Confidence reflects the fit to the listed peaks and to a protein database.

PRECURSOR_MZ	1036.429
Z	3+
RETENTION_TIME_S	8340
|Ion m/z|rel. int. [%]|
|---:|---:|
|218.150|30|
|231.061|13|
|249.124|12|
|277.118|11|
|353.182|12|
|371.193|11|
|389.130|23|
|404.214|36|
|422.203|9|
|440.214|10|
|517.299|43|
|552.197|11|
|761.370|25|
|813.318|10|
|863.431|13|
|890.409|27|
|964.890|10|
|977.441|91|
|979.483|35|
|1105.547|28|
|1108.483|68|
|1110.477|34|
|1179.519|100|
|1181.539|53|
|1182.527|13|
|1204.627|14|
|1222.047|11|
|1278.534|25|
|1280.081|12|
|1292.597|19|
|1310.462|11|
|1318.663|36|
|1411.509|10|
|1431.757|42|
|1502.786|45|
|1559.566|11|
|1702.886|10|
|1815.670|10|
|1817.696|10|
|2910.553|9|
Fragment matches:
218.150: y2 +AK
404.214: y4 +GE
517.299: y5 +L
761.370: y7 +ED
890.409: y8 +E
977.441: y9 +S
1108.483: y10 +M
1179.519: y11 +A
1292.597: y12 +I
1278.534: y22²⁺
231.061: b2 +DD
389.130: b4 +TG
552.197: b5 +Y
1310.462: b11
1411.509: b12 +T
1815.670: b15 +FEQ
249.124: int TF
277.118: int FE
353.182: int EQI-H2O
371.193: int EQI
Possible identities:
- DDTGYNFMSQETFEQIAMSEEDLGEAK plus a sodium ion in place of a proton (+21.982 Da), site not determined, fairly confident, 90%
Measured neutral mass: 3106.265 Da

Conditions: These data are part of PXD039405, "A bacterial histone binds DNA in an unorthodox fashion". Recorded for this sample: organism: Bdellovibrio bacteriovorus; material: cells; extract: whole cell extract; method: Q Exactive, HCD, 120 min gradient. The proteins were cleaved with trypsin. Fragmentation = HCD.